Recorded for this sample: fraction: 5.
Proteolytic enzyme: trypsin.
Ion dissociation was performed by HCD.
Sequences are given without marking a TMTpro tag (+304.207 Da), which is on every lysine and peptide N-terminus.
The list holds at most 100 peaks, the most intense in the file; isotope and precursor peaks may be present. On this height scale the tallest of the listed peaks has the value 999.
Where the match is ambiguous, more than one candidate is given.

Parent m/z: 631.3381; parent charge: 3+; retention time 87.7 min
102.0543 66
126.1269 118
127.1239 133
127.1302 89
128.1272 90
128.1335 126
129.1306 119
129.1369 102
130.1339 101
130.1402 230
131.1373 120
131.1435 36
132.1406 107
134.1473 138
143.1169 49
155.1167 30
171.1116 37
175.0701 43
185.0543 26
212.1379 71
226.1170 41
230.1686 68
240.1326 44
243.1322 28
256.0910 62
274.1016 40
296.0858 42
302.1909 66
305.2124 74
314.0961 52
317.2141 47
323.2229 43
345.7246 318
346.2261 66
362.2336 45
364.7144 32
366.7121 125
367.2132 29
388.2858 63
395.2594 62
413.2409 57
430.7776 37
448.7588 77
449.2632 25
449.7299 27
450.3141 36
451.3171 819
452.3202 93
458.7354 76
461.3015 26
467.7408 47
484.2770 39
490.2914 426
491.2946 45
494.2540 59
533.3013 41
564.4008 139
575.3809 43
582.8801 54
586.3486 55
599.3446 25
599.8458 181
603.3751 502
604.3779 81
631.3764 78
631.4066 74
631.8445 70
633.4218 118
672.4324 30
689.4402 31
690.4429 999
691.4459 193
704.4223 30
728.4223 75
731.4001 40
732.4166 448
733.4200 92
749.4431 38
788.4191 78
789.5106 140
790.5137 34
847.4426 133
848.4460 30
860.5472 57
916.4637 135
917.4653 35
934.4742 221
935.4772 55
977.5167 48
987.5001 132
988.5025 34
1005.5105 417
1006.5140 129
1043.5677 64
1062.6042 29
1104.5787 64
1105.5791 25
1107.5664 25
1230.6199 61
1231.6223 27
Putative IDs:
  GQLEDSAVGS(ph)LK, 99%
Modifications: phosphorylation on S10 | Chemical formula: C66[13C]14H137N16[15N]4O29P | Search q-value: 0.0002 | Neutral mass: 1890.992 Da | Order not fixed by the main ion series: none
Peak annotations: 451.32 is y1+ | 564.40 is y2+ | 731.40 is y3+ | 788.42 is y4+ | 362.23 is b1+ | 490.29 is b2+ | 603.38 is b3+ | 732.42 is b4+ | 847.44 is b5+ | 934.47 is b6+ | 1005.51 is b7+ | 1104.58 is b8+ | 633.42 is y3-H3PO4+ | 317.21 is y3-H3PO4++ | 690.44 is y4-H3PO4+ | 345.72 is y4-H3PO4++ | 789.51 is y5-H3PO4+ | 395.26 is y5-H3PO4++ | 860.55 is y6-H3PO4+ | 430.78 is y6-H3PO4++ | 1062.60 is y8-H3PO4+ | 586.35 is b3-NH3+ | 916.46 is b6-H2O+ | 987.50 is b7-H2O+ | 1230.62 is b10-H3PO4+ | 575.38 is a3+ | 704.42 is a4+ | 977.52 is a7+ | 143.12 is int(AV-CO) | 171.11 is int(AV) | 243.13 is int(LE) | 256.09 is int(DSA-H2O) | 274.10 is int(DSA) | 102.05 is imm(E) | 305.21 is intact tag | 126.13 is tag reporter | 127.12 is tag reporter | 127.13 is tag reporter | 128.13 is tag reporter | 128.13 is tag reporter | 129.13 is tag reporter | 129.14 is tag reporter | 130.13 is tag reporter | 130.14 is tag reporter | 131.14 is tag reporter | 131.14 is tag reporter | 132.14 is tag reporter | 134.15 is tag reporter | 346.23 is y4-H3PO4++ M+1 | 452.32 is y1+ M+1 | 491.29 is b2+ M+1 | 604.38 is b3+ M+1 | 691.45 is y4-H3PO4+ M+1 | 733.42 is b4+ M+1 | 790.51 is y5-H3PO4+ M+1 | 848.45 is b5+ M+1 | 917.47 is b6-H2O+ M+1 | 935.48 is b6+ M+1 | 988.50 is b7-H2O+ M+1 | 1006.51 is b7+ M+1 | 1105.58 is b8+ M+1 | 1231.62 is b10-H3PO4+ M+1